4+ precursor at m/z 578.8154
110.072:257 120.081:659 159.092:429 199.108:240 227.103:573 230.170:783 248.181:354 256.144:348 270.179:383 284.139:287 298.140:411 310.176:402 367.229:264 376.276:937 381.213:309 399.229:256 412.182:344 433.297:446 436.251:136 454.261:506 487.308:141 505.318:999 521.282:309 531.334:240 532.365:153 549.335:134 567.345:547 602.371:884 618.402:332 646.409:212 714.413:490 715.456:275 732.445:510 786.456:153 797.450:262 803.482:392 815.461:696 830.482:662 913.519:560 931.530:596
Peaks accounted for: y2+ at 505.318, y1+ at 376.276, whole tag at 230.170, b5+ at 815.461, imm F at 120.081, int(PE) at 227.103, b3+ at 567.345, y4+ at 732.445, b2+ at 454.261, b4+ at 714.413, imm W at 159.092, int(PEA) at 298.140, y5+ at 803.482, int(PW-CO) at 256.144, int(PEAN) at 412.182, y3+ at 618.402, b7++ at 521.282, int(PW) at 284.139, b1+ at 367.229, b5-H2O+ at 797.450, imm H at 110.072, b5-H2O++ at 399.229, int(TP) at 199.108, y5-NH3+ at 786.456, y2-H2O+ at 487.308, b2-H2O+ at 436.251, b3-H2O+ at 549.335
Top candidate: [+229.1629]-HSIFTPEANPWANLEK[+229.1629]
Estimated confidence: very strong
Modified residues: a TMT 6/10/11-plex tag on the N-terminus and a TMT 6/10/11-plex tag on K16; Chemical formula: C101[13C]8H164N24[15N]2O29; Precursor error: -1.8 ppm; Cleavages seen: 11 of 15; Protein: Plasminogen (PLG, P80010); Taxon: Equus caballus; Order not shown by the fragments: P6-E7, A8-W11

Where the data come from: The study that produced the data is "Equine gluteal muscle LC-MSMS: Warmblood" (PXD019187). The material is from Equus caballus. Experimental condition: strain: Warmblood; material: gluteus medius muscle; mixed groups: myofibrillar myopathy and control horses in one TMT10 set; extract: RIPA buffer protein extract, tryptic peptides. Cleavage enzyme: trypsin. Acquisition was done on Q Exactive HF.